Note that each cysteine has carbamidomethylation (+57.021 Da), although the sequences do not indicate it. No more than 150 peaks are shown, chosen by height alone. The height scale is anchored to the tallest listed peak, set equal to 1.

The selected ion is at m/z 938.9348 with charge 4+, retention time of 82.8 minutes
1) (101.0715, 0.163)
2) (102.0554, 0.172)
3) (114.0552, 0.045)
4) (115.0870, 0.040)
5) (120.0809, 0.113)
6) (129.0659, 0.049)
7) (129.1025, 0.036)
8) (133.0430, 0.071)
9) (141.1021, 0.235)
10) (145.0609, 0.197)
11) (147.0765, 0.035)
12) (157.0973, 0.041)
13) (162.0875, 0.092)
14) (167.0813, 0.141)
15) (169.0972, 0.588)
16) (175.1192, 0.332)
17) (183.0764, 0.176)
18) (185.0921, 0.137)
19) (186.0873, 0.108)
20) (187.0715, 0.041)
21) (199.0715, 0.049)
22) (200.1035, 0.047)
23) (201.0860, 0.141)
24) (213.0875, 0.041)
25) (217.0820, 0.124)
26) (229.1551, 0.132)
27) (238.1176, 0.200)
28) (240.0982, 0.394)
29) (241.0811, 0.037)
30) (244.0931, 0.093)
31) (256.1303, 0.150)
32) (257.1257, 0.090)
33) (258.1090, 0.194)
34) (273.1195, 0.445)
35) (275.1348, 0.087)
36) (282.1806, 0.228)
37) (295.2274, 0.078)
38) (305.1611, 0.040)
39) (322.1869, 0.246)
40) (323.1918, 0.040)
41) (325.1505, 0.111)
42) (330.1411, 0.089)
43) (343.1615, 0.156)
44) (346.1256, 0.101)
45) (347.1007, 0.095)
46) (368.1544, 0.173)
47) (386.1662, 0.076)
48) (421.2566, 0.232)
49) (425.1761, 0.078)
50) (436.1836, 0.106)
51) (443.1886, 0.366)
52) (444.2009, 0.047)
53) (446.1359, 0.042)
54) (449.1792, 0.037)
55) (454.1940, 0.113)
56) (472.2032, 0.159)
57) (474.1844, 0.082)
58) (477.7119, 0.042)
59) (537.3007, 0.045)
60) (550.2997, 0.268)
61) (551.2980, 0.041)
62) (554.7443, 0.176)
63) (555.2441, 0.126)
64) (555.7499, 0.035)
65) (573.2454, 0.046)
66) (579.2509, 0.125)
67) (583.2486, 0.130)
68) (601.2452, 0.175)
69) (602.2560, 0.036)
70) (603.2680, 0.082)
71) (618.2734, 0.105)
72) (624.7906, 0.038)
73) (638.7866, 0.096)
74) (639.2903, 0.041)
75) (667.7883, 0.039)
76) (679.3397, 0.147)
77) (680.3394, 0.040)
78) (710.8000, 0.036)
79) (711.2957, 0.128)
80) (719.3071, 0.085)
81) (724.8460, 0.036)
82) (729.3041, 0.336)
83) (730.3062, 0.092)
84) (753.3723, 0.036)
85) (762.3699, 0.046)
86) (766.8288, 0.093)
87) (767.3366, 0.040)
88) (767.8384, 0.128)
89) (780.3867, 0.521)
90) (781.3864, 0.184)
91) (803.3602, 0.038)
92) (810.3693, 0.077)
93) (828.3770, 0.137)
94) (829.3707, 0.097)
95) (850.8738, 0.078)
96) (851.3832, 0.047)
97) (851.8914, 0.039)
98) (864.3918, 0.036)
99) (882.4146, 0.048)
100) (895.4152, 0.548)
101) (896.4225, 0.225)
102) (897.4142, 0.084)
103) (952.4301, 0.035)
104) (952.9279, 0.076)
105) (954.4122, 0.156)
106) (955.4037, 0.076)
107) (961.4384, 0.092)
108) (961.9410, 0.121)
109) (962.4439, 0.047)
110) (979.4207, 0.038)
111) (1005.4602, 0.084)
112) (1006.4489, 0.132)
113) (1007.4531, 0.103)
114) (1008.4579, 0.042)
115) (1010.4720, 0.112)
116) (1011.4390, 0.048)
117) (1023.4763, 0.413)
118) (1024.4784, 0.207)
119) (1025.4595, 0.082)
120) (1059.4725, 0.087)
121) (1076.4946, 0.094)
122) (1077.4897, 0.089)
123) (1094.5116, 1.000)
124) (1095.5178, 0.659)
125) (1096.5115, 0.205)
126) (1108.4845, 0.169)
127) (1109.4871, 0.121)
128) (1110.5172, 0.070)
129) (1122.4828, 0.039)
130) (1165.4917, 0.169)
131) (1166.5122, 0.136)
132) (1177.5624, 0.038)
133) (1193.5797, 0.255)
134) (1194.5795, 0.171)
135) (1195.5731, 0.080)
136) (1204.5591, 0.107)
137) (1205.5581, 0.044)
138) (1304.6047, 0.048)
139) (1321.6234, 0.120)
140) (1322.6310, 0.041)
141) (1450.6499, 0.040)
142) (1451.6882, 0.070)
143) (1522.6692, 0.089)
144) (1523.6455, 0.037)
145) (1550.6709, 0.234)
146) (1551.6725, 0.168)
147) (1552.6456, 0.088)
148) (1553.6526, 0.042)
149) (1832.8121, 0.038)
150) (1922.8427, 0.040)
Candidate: [Acetyl]-ASGQGPGPPRQECGEPALPSASEEQVAQDTEEVFR
P(correct): 0.99
PTMs: acetylation on the N-terminus; Molecular formula: C156H242N46O60S; Mass error: +2.2 ppm; Matched intensity: 73%; Source protein: Bcl-2 homologous antagonist/killer (BAK1, Q16611); Species: Homo sapiens; Measured neutral mass: 3751.710 Da; Residues whose order the peaks leave open: P6-E12, C13-E15, P16-L18, P19-E24
Assigned peaks: imm(Q) 101.0715; imm(E) 102.0554; b1 114.0552; imm(F) 120.0809; imm(C(cam)) 133.0430; internal-PA-CO 141.1021; internal-SG 145.0609; internal-PS-CO 157.0973; internal-PS-H2O 167.0813; internal-PA 169.0972; y1 175.1192; b2-H2O 183.0764; internal-PS 185.0921; internal-GQ 186.0873; internal-GE 187.0715; internal-SE-H2O 199.0715; internal-AQ 200.1035; b2 201.0860; internal-SE 217.0820; internal-PSA-H2O 238.1176; b3-H2O 240.0982; internal-QD 244.0931; internal-PSA 256.1303; b3 258.1090; internal-SGQ 273.1195; internal-PAL 282.1806; y2-NH3 305.1611; y2 322.1869; y2 isotope 323.1918; internal-SGQG 330.1411; internal-PSAS 343.1615; internal-SEE 346.1256; internal-ECG 347.1007; b4-H2O 368.1544; b4 386.1662; y3 421.2566; b5-H2O 425.1761; b5 443.1886; internal-PSASE 472.2032; internal-SEEQ 474.1844; internal-PALPSA 537.3007; y4 550.2997; y4 isotope 551.2980; b7-H2O 579.2509; internal-PSASEE 601.2452; y5 679.3397; y5 isotope 680.3394; y6-H2O 762.3699; b15-H2O 2+ 766.8288; b15-H2O 2+ isotope 767.3366; y6 780.3867; y6 isotope 781.3864; b17-H2O 2+ 850.8738; b17-H2O 2+ isotope 851.3832; b17-H2O 2+ 2nd isotope 851.8914; y7 895.4152; y7 isotope 896.4225; y17-H2O 2+ 952.4301; y17-NH3 2+ 952.9279; y17 2+ 961.4384; y17 2+ isotope 961.9410; y17 2+ 2nd isotope 962.4439; y8-H2O 1005.4602; y8-NH3 1006.4489; y8-NH3 isotope 1007.4531; y8-NH3 2nd isotope 1008.4579; y8 1023.4763; y8 isotope 1024.4784; y9-H2O 1076.4946; y9-H2O isotope 1077.4897; y9 1094.5116; y9 isotope 1095.5178; y9 2nd isotope 1096.5115; y10 1193.5797; y10 isotope 1194.5795; y10 2nd isotope 1195.5731; b12 1204.5591; b12 isotope 1205.5581; y11-NH3 1304.6047; y11 1321.6234; y11 isotope 1322.6310; a15 1522.6692; b15 1550.6709; b15 isotope 1551.6725

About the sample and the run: Sample: Homo sapiens. Recorded for this sample: material: primary macrophages; treatment: uninfected; time: 6 h; extract: phosphopeptide enrichment (iron affinity); method: Q Exactive positive DDA top10 HCD, 110 min gradient. The proteins were cleaved with trypsin. Fragmentation mode: HCD.